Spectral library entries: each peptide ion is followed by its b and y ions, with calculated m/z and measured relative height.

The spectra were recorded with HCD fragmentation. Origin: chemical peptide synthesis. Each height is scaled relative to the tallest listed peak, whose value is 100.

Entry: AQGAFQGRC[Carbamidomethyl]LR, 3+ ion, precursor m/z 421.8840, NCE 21
(596.804, 3) "y10^2"
(532.775, 100) "y9^2"
(504.264, 3) "y8^2"
(468.745, 4) "y7^2"
(395.211, 2) "y6^2"
(331.182, 1) "y5^2"
(200.103, 9) "b2"

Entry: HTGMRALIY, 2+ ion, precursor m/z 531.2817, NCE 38
(924.497, 100) "y8"
(880.482, 12) "b8"
(823.449, 67) "y7"
(767.398, 17) "b7"
(766.428, 5) "y6"
(654.314, 4) "b6"
(635.388, 3) "y5"
(583.277, 2) "b5"
(440.745, 10) "b8^2"
(384.203, 21) "b7^2"
(383.718, 1) "y6^2"
(327.661, 5) "b6^2"
(295.165, 4) "y2"
(292.142, 3) "b5^2"
(239.114, 29) "b2"
(182.081, 38) "y1"

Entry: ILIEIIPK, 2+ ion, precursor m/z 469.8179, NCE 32
(825.544, 16) "y7"
(712.460, 37) "y6"
(599.376, 16) "y5"
(470.334, 16) "y4"
(469.302, 4) "b4"
(357.250, 100) "y3"
(356.734, 2) "y6^2"
(340.259, 2) "b3"
(244.166, 4) "y2"
(227.175, 37) "b2"

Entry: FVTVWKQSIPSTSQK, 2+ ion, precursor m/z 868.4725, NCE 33
(1489.801, 4) "y13"
(1388.753, 4) "y12"
(1289.685, 26) "y11"
(1186.662, 2) "b10"
(1103.605, 26) "y10"
(1089.609, 6) "b9"
(976.525, 12) "b8"
(975.511, 21) "y9"
(889.493, 7) "b7"
(847.452, 19) "y8"
(795.420, 2) "b14^2"
(794.938, 2) "y14^2"
(761.434, 2) "b6"
(760.420, 11) "y7"
(745.404, 13) "y13^2"
(647.336, 100) "y6"
(645.346, 8) "y11^2"
(633.340, 7) "b5"
(552.306, 5) "y10^2"
(550.283, 5) "y5"
(463.251, 8) "y4"
(447.260, 8) "b4"
(362.203, 11) "y3"
(348.192, 30) "b3"
(275.171, 6) "y2"
(247.144, 24) "b2"
(147.113, 7) "y1"

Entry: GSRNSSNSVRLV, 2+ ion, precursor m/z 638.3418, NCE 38
(975.522, 70) "y9"
(889.412, 30) "b9"
(861.479, 57) "y8"
(790.344, 43) "b8"
(774.447, 41) "y7"
(703.312, 27) "b7"
(687.415, 24) "y6"
(579.802, 22) "b11^2"
(573.372, 22) "y5"
(566.315, 14) "y10^2"
(523.260, 100) "b10^2"
(502.237, 11) "b5"
(486.340, 14) "y4"
(415.205, 11) "b4"
(395.676, 14) "b8^2"
(387.271, 22) "y3"
(301.162, 30) "b3"
(231.170, 19) "y2"
(145.061, 14) "b2"
(118.086, 5) "y1"

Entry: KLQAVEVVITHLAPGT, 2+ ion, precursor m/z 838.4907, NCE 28
(1402.842, 5) "b13"
(1331.805, 4) "b12"
(1306.737, 2) "y13"
(1235.699, 2) "y12"
(1218.720, 4) "b11"
(1136.631, 5) "y11"
(1081.662, 10) "b10"
(1007.588, 2) "y10"
(980.614, 7) "b9"
(908.520, 4) "y9"
(867.530, 8) "b8"
(809.452, 3) "y8"
(778.962, 4) "b15^2"
(768.461, 7) "b7"
(750.451, 3) "b14^2"
(701.924, 100) "b13^2"
(696.367, 5) "y7"
(669.393, 5) "b6"
(666.406, 52) "b12^2"
(609.864, 42) "b11^2"
(595.320, 4) "y6"
(541.334, 3) "b10^2"
(540.350, 11) "b5"
(458.261, 1) "y5"
(441.282, 6) "b4"
(370.245, 6) "b3"
(345.177, 20) "y4"
(274.140, 74) "y3"
(242.186, 4) "b2"

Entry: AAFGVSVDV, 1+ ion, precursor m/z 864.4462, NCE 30
(747.367, 7) "b8"
(722.372, 6) "y7"
(632.340, 6) "b7"
(533.272, 22) "b6"
(446.240, 41) "b5"
(419.214, 7) "y4"
(347.171, 100) "b4"
(290.150, 13) "b3"
(233.113, 33) "y2"
(143.081, 6) "b2"

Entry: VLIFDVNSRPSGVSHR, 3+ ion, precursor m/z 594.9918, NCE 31
(842.450, 14) "y15^2"
(785.908, 100) "y14^2"
(739.385, 8) "y7"
(736.399, 1) "b14^2"
(729.366, 100) "y13^2"
(655.832, 36) "y12^2"
(598.318, 34) "y11^2"
(548.784, 8) "y10^2"
(491.762, 3) "y9^2"
(448.246, 2) "y8^2"
(326.244, 4) "b3"
(213.160, 38) "b2"
(175.119, 13) "y1"

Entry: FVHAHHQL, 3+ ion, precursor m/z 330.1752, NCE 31
(742.374, 12) "y6"
(729.358, 7) "b6"
(605.315, 40) "y5"
(592.299, 33) "b5"
(534.278, 24) "y4"
(455.240, 48) "b4"
(421.225, 19) "y7^2"
(397.219, 88) "y3"
(384.203, 40) "b3"
(371.691, 100) "y6^2"
(365.183, 19) "b6^2"
(260.160, 24) "y2"
(192.605, 5) "b3^2"
(132.102, 38) "y1"

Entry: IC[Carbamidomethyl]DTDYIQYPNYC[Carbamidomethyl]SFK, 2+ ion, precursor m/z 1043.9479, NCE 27
(1813.774, 6) "y14"
(1698.747, 3) "y13"
(1597.699, 6) "y12"
(1546.652, 1) "b12"
(1482.672, 11) "y11"
(1319.609, 26) "y10"
(1206.525, 39) "y9"
(1172.493, 8) "b9"
(1078.466, 55) "y8"
(1009.430, 7) "b8"
(915.403, 100) "y7"
(881.371, 12) "b7"
(818.350, 5) "y6"
(768.287, 28) "b6"
(704.307, 6) "y5"
(605.224, 13) "b5"
(541.244, 11) "y4"
(490.197, 5) "b4"
(389.149, 11) "b3"
(381.213, 8) "y3"
(294.181, 3) "y2"
(274.122, 19) "b2"
(147.113, 2) "y1"